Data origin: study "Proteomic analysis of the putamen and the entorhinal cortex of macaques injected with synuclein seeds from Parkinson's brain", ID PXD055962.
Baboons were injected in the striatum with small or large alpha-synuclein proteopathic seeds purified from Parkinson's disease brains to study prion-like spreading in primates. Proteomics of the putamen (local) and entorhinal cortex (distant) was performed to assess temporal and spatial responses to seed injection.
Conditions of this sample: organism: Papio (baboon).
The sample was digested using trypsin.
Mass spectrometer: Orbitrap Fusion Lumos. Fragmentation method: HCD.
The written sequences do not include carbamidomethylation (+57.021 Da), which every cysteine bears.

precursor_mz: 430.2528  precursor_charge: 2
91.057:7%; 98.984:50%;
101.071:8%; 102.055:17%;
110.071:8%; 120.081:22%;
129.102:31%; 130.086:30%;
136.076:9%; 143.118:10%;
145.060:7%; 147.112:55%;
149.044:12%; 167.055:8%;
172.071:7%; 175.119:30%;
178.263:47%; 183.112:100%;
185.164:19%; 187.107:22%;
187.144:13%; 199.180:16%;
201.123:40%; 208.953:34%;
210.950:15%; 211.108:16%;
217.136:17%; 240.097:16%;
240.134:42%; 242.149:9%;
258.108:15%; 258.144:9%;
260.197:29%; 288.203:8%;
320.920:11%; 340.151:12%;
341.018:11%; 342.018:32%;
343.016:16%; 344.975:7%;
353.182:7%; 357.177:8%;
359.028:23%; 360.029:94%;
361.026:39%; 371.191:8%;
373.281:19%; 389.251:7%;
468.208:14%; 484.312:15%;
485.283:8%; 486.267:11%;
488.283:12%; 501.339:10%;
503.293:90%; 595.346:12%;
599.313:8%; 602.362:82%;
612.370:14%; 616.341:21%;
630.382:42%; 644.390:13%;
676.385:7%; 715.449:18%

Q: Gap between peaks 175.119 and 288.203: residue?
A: The gap equals 113.084 and corresponds to leucine or isoleucine (L/I), which has a residue mass of 113.084.

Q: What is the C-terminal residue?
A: Arginine, R.

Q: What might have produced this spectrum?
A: GSLVNTLR
Probability correct: 99%
Other candidates: n/a

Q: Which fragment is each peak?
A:
y1	175.119
y2	288.203
y3	389.251
y4	503.293
y5	602.362
y6	715.449
b2	145.060
b3	258.144
y4-H2O	485.283
y4-NH3	486.267
b3-H2O	240.134